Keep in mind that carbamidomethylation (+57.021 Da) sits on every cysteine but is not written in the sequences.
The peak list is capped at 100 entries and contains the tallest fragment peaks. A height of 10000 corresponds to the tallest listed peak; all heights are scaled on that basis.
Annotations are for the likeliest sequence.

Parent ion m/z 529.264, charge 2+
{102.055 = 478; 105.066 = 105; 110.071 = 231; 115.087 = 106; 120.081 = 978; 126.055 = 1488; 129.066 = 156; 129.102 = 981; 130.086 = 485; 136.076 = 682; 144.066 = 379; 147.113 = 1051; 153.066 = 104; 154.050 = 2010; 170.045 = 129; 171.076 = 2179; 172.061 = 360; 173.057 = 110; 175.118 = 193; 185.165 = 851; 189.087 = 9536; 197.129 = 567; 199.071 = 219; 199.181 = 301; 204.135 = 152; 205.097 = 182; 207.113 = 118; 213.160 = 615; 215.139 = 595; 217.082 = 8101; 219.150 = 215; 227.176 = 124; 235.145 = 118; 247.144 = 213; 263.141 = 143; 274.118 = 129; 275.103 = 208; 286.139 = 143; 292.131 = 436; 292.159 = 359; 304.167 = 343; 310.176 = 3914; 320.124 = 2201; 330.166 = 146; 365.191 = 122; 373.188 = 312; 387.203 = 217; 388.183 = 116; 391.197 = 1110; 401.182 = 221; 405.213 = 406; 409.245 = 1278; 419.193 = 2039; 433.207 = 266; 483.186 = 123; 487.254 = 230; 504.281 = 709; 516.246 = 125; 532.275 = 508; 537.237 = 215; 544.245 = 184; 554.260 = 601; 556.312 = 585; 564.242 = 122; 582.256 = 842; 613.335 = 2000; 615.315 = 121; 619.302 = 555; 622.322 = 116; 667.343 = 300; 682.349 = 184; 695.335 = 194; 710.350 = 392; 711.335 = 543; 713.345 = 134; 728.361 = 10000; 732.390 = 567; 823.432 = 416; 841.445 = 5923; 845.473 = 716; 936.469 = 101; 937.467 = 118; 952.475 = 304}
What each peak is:
y1	147.11
y2	310.18
y3	409.25
y4	556.31
y5	613.34
y6	728.36
y7	841.45
b2	217.08
b3	330.17
y1-H2O	129.10
y1-NH3	130.09
y6-NH3	711.34
y8-H2O	952.48
b2-H2O	199.07
a2	189.09
int(N(deam)G)	173.06
int(GF)	205.10
int(FV-CO)	219.15
int(VY-CO)	235.15
int(FV)	247.14
int(VY)	263.14
int(IN(deam)G)	286.14
int(GFV)	304.17
int(N(deam)GF)	320.12
int(N(deam)GFV)	419.19
int(IN(deam)GF)	433.21
immonium E	102.06
immonium F	120.08
immonium Y	136.08
Candidate: SEIN(deam)GFVYK (almost certain, 99%)
Modified residues: deamidation on N4
Calculated mass: 1056.5128 Da
Matched intensity: 71%
Source protein: Mitochondrial escape protein 2 (YME2, P32843)
Location: 528-536
Observed mass: 1056.513 Da

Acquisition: Sample origin: Saccharomyces cerevisiae. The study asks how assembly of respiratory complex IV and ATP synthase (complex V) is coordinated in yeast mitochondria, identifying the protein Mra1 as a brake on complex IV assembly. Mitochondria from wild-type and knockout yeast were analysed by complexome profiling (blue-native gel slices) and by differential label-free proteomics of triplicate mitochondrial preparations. Experimental condition: material: mitochondria. The proteins were cleaved with trypsin. Note that the instrument was Orbitrap Exploris 480.